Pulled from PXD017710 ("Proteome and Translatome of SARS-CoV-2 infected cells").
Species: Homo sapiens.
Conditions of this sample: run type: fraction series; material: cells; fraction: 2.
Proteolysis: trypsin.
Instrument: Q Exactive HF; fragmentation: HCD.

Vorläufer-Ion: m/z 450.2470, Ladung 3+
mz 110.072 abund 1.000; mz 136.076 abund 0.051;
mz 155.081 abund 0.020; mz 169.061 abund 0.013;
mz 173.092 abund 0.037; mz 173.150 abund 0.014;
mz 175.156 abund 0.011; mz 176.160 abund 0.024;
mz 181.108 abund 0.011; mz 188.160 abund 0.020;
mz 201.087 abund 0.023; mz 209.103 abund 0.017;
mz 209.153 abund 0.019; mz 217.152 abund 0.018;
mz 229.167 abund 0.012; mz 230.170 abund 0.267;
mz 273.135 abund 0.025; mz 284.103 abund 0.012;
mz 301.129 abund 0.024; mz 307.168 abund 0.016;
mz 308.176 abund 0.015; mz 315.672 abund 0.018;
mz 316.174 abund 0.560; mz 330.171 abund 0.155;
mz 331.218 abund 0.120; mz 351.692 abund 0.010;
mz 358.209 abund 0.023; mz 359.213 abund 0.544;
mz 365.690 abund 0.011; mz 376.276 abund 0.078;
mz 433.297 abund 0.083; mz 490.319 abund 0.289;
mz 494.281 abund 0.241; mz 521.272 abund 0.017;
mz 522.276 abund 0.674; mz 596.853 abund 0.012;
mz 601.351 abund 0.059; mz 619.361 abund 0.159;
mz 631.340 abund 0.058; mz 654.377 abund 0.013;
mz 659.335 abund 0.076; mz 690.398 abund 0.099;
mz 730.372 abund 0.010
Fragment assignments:
110.072 → immonium H
136.076 → immonium Y
173.092 → internal AE-CO
181.108 → internal HA-CO
201.087 → internal AE
209.103 → internal HA
217.152 → y2++
230.170 → whole tag
273.135 → internal YH-CO
301.129 → internal YH
330.171 → b3++
331.218 → a1
359.213 → b1
365.690 → b4++
376.276 → y1
433.297 → y2
490.319 → y3
494.281 → a2
522.276 → b2
601.351 → y4-H2O
619.361 → y4
631.340 → a3
659.335 → b3
690.398 → y5
730.372 → b4
Interpretation: [TMT6plex]-EYHAEGGK[TMT6plex] - 99%
Formula: C54[13C]8H95N13[15N]2O18; Monoisotopic mass: 1347.7189 Da; Error: +0.2 ppm; Bonds covered: 7 of 7; Organism: Homo sapiens; Measured neutral mass: 1347.719 Da; Order taken from the database: none